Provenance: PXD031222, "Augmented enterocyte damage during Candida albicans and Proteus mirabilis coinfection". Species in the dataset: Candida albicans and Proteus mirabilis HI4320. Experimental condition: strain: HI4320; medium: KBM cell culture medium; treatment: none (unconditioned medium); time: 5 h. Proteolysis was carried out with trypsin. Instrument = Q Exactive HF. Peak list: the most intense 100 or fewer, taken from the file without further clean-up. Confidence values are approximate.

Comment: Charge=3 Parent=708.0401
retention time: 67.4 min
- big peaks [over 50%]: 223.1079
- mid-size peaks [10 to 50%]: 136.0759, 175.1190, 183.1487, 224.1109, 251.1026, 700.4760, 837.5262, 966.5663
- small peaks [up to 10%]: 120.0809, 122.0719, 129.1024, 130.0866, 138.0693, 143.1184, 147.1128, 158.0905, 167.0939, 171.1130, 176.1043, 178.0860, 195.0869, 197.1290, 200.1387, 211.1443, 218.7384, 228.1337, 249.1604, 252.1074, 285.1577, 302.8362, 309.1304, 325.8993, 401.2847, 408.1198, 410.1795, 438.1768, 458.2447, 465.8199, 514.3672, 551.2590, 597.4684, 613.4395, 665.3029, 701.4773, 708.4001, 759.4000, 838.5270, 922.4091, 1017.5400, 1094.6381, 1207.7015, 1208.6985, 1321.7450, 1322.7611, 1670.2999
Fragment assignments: {"175.1190": "y1", "401.2847": "y3", "514.3672": "y4", "613.4395": "y5", "700.4760": "y6", "837.5262": "y7", "966.5663": "y8", "1094.6381": "y9", "1207.7015": "y10", "1321.7450": "y11", "251.1026": "b2", "158.0905": "y1-NH3", "223.1079": "a2", "143.1184": "internal IG-CO", "167.0939": "internal GH-CO", "171.1130": "internal IG", "195.0869": "internal GH", "200.1387": "internal NL-CO", "224.1109": "internal HN-CO", "228.1337": "internal NL", "252.1074": "internal HN", "309.1304": "internal GHN", "136.0759": "Imm-Y", "701.4773": "y6 M+1", "838.5270": "y7 M+1", "1208.6985": "y10 M+1"}
Interpretation: SYIGGEGHNLQEHSVILIR
Estimated probability: 0.99
Precursor mass error: +0.8 ppm
Cleavages seen: 11 of 18
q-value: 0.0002
Taxon: Proteus mirabilis
Order not shown by the fragments: S1-Y2, I3-H8